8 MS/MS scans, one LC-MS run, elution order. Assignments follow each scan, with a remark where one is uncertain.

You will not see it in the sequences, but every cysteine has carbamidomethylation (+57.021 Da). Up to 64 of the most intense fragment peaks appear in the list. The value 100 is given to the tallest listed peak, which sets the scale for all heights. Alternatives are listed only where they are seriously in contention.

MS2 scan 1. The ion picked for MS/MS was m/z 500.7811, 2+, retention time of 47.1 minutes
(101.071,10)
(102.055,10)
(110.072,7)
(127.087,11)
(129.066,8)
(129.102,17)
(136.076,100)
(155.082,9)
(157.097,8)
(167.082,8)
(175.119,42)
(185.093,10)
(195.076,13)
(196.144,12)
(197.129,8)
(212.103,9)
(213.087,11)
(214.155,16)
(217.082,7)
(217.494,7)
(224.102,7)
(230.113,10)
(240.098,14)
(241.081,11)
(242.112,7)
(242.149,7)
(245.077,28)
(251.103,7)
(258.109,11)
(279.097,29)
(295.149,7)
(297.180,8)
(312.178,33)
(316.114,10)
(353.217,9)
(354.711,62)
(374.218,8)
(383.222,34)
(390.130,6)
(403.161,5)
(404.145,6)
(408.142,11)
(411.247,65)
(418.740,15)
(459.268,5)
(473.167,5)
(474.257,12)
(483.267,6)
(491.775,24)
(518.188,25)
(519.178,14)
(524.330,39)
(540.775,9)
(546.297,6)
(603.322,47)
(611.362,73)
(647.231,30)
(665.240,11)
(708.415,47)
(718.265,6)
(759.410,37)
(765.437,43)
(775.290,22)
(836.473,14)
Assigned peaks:
175.12 → y1+ +R
459.27 → y4+ +GNL
546.30 → y5+ +S
603.32 → y6+ +G
759.41 → y8+ +GV
242.15 → b2+ +QL
101.07 → a1+
214.16 → a2+
491.78 → prec-H2O++
Leading candidate: QLGVGSGNLR
Probability correct: 0.99
Elemental formula: C41H73N15O14
Error: +1.5 ppm
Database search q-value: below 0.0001
Protein's organism: Mus musculus
Probably mixed in: QEYDEAGPSIVHR (3+, m/z 500.91): b2+ 258.11, y2+ 312.18, y3+ 411.25, y4+ 524.33, y5+ 611.36, b5+ 665.24, y6+ 708.42, y7+ 765.44, y8+ 836.47

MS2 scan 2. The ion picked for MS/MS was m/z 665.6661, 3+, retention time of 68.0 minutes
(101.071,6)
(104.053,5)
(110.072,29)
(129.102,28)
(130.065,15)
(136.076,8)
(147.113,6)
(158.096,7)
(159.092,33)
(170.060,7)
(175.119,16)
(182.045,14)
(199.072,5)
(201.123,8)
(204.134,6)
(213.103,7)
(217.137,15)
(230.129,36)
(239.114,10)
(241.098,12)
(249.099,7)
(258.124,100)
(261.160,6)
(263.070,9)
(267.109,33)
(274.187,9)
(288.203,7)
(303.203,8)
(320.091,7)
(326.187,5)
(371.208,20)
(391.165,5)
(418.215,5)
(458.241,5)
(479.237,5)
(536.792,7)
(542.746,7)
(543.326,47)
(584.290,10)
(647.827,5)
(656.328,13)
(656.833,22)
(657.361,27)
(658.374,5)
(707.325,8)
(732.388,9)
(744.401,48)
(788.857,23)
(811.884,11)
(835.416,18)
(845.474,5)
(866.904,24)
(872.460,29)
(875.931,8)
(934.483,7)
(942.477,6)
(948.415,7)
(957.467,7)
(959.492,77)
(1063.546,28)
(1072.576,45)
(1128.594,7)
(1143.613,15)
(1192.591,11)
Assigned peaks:
147.11 → y1+ +K
204.13 → y2+ +G
303.20 → y3+ +V
835.42 → y8+
418.22 → y8++
934.48 → y9+ +V
811.88 → y15++
875.93 → y16++ +K
584.29 → y16+++
948.42 → b8+
129.10 → y1-H2O+
258.12 → y5-H2O++
217.14 → a2+
104.05 → imm M
Leading candidate: MLKAEMEDLVSSKDDVGK
Probability correct: 0.90
Elemental formula: C83H143N21O31S2
Error: +3.2 ppm
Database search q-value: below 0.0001
Protein's organism: Mus musculus
Probably mixed in: WALSQSNPSALR (2+, m/z 665.35): y1+ 175.12, y2+ 288.20, b3+ 371.21, b4+ 458.24, y5+ 543.33, y7+ 744.40, y8+ 872.46, y9+ 959.49, y10+ 1072.58, y11+ 1143.61

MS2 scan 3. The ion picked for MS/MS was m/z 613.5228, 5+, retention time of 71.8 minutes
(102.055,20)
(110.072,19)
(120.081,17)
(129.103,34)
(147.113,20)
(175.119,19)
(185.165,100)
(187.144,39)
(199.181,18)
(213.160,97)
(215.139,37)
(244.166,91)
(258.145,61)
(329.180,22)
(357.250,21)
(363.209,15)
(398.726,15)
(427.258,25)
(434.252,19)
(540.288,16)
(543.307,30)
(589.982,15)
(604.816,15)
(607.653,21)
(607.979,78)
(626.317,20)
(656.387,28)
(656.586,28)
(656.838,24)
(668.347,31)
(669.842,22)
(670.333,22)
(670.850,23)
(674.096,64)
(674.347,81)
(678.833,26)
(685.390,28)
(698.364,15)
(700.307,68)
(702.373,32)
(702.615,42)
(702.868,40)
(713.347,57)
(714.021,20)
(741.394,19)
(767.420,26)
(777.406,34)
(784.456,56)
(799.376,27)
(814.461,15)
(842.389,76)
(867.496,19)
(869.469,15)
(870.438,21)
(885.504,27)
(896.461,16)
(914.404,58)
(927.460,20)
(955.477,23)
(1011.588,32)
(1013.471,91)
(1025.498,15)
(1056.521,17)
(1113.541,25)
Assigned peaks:
175.12 → y1+ +R
670.85 → y11++
777.41 → y13++ +NV
870.44 → y15++ +GE
927.46 → y16++ +N
258.15 → b3+ +SGL
102.06 → imm E
110.07 → imm H
Leading candidate: SGLLAGDRLVEVNGENVEKETHQQVVSR
Probability correct: 0.60

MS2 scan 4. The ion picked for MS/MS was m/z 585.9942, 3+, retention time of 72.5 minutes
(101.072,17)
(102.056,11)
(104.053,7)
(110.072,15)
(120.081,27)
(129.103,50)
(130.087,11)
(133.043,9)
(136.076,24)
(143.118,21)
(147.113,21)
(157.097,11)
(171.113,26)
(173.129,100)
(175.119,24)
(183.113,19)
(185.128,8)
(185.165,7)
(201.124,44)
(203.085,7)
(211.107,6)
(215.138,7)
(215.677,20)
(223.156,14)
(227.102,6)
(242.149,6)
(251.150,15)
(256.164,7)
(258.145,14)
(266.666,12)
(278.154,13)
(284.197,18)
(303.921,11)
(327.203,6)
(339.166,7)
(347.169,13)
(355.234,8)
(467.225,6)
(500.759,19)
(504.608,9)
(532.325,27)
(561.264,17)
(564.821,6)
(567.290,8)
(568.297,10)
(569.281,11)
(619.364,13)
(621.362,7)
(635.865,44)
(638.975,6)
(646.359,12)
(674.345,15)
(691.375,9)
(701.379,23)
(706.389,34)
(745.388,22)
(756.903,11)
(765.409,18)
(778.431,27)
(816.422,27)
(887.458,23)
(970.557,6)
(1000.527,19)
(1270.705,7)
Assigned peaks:
147.11 → y1+ +K
278.15 → y2+ +M
635.87 → y13++
778.43 → y16++ +GVE
201.12 → b2+ +TV
258.15 → b3+ +G
129.10 → y1-H2O+
130.09 → y1-NH3+
691.38 → y14-H2O++
183.11 → b2-H2O+
173.13 → a2+
256.16 → VGV internal
355.23 → GVVV internal
102.06 → imm E
104.05 → imm M
Leading candidate: TVGVEPAADGKGVVVVMK
Probability correct: 0.90
Elemental formula: C77H134N20O24S
Error: +0.4 ppm
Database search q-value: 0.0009
Protein's organism: Mus musculus

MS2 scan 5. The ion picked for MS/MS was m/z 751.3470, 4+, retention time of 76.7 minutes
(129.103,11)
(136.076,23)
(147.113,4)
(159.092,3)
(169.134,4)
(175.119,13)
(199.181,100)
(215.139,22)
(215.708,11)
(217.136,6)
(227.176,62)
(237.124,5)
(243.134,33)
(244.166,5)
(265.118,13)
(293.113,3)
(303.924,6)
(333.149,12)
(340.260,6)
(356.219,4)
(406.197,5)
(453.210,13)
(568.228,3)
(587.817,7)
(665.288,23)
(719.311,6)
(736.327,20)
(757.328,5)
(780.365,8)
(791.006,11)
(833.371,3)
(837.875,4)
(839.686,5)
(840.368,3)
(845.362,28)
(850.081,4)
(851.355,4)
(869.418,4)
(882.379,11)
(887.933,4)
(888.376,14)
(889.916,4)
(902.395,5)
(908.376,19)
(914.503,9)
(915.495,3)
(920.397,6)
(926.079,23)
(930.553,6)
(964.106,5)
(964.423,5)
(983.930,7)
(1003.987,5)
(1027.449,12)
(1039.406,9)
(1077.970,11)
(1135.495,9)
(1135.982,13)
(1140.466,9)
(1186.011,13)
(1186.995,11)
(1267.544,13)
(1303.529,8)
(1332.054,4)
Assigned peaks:
175.12 → y1+ +R
453.21 → y3+ +YD
665.29 → y5+ +PD
333.15 → y5++
736.33 → y6+ +A
851.36 → y7+ +D
908.38 → y8+ +G
1039.41 → y9+ +M
1140.47 → y10+ +T
1303.53 → y11+ +Y
780.37 → y13++ +KK
837.88 → y14++ +D
902.40 → y15++ +E
983.93 → y16++ +Y
1027.45 → y17++ +S
1077.97 → y18++ +T
1135.50 → y19++ +D
757.33 → y19+++
1186.01 → y20++ +T
791.01 → y20+++
1267.54 → y21++ +Y
845.36 → y21+++
1332.05 → y22++ +E
888.38 → y22+++
926.08 → y23+++ +L
227.18 → b2+ +LL
340.26 → b3+ +L
199.18 → a2+
215.14 → LE-CO internal
237.12 → YT-CO internal
243.13 → LE internal
265.12 → YT internal
293.11 → EY internal
356.22 → LLE internal
406.20 → LEY internal
136.08 → imm Y
Leading candidate: LLLEYTDTSYEDKKYTMGDAPDYDR
Probability correct: 0.99
Elemental formula: C132H196N30O48S
Error: +1.7 ppm
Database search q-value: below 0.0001

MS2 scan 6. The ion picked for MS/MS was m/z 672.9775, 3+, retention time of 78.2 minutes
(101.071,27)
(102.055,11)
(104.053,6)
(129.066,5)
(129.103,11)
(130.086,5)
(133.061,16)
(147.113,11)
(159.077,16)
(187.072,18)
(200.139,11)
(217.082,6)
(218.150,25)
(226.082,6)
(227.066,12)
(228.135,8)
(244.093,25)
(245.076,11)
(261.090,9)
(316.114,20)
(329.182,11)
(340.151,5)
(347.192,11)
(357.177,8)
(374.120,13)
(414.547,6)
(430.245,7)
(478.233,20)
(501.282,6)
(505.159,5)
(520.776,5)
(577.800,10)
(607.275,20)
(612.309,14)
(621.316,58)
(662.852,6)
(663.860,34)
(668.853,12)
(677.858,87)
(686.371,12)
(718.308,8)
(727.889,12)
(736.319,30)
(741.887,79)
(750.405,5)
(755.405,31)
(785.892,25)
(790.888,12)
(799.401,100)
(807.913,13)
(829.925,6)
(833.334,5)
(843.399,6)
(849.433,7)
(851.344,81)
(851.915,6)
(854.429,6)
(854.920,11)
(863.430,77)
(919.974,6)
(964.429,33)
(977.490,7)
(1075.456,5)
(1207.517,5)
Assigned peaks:
147.11 → y1+ +K
430.25 → y3+ +PW
501.28 → y4+ +A
785.89 → y14++
187.07 → b2+ +DA
316.11 → b3+ +E
129.10 → y1-H2O+
130.09 → y1-NH3+
577.80 → y10-H2O++
159.08 → a2+
102.06 → imm E
104.05 → imm M
Leading candidate: DAEMPATEKDLAEDAPWK
Probability correct: 0.90
Elemental formula: C87H133N21O32S
Error: -2.0 ppm
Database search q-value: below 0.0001
Protein's organism: Mus musculus
Probably mixed in: LRQLEDERNSLQDQLDEEMEAK (4+, m/z 673.07): y2+ 218.15, y3+ 347.19, y4+ 478.23, y5+ 607.28, y6+ 736.32, b6+ 755.41, y7+ 851.34, y8+ 964.43, y10+ 1207.52

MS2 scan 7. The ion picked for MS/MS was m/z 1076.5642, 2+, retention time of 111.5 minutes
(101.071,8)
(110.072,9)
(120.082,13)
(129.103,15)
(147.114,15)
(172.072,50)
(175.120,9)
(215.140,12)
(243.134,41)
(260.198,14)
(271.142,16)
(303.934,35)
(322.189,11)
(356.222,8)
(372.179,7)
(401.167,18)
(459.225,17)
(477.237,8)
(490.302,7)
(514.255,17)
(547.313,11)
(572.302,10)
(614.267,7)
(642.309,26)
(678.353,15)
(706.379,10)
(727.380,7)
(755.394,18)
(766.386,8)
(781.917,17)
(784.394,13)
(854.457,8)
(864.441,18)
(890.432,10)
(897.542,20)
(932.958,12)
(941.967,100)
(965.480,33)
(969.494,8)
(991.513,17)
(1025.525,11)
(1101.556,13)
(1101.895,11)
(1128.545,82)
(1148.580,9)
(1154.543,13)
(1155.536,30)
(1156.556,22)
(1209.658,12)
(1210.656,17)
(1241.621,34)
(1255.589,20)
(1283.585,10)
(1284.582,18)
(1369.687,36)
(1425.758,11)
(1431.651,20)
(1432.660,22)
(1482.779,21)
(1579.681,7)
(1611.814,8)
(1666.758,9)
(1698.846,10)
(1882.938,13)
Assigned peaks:
147.11 → y1+ +K
260.20 → y2+ +L
897.54 → y8+
1425.76 → y13+
781.92 → y14++ +H
477.24 → b4+
727.38 → b6+ +LH
784.39 → b7+ +G
1025.53 → b9+ +LQ
1255.59 → b11+ +DD
890.43 → b16++
129.10 → y1-H2O+
459.23 → b4-H2O+
572.30 → b5-H2O+
766.39 → b7-H2O+
101.07 → imm Q
110.07 → imm H
120.08 → imm F
Leading candidate: DFLTLHGLQDDPDLQALLK
Probability correct: 0.90
Elemental formula: C97H154N24O31
Error: -3.4 ppm
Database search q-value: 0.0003
Protein's organism: Mus musculus
Probably mixed in: GNVPSSELQIYTWMDATLK (2+, m/z 1077.03): b2+ 172.07, b3+ 271.14, y5+ 547.31, y6+ 678.35, y8+ 965.48, y9+ 1128.55, y10+ 1241.62, y11+ 1369.69, y13+ 1611.81, y14+ 1698.85, y16+ 1882.94

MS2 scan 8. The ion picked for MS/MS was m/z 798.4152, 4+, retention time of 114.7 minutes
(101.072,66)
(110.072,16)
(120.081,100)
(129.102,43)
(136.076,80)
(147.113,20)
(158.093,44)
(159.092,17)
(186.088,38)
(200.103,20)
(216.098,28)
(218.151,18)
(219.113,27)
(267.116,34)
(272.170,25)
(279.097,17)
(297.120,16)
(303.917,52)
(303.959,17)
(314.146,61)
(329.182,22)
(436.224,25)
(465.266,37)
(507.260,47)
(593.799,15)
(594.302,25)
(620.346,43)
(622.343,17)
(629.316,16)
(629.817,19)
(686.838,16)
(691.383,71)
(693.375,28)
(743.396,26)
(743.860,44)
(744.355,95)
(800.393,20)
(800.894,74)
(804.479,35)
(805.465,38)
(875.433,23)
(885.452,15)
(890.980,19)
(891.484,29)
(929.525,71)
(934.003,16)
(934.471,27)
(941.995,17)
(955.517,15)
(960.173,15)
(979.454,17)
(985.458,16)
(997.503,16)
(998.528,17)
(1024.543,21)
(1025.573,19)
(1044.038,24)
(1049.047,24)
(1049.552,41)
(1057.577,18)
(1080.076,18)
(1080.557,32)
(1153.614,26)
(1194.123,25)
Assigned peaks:
272.17 → y2+ +PR
929.53 → y8+
465.27 → y8++
1057.58 → y9+ +Q
743.40 → y13++
885.45 → y15++ +HF
942.00 → y16++ +I
998.53 → y17++ +I
1080.08 → y18++ +Y
1194.12 → y20++ +DL
186.09 → b2+ +NA
314.15 → b3+ +Q
1153.61 → y10-NH3+
297.12 → b3-NH3+
158.09 → a2+
101.07 → imm Q
110.07 → imm H
120.08 → imm F
136.08 → imm Y
Leading candidate: NAQLDYVDLYIIHFPM(ox)ALQPGDKLFPR
Probability correct: 0.90
Elemental formula: C149H224N36O40S
Error: -0.1 ppm
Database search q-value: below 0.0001
Protein's organism: Mus musculus

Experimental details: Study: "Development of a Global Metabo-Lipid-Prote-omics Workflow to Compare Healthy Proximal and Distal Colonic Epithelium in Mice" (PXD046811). The sample was sourced from Mus musculus. Sample conditions: genotype: wild type; health: healthy. Enzyme used for proteolysis: trypsin. How were the spectra acquired? On Q Exactive HF-X, using HCD.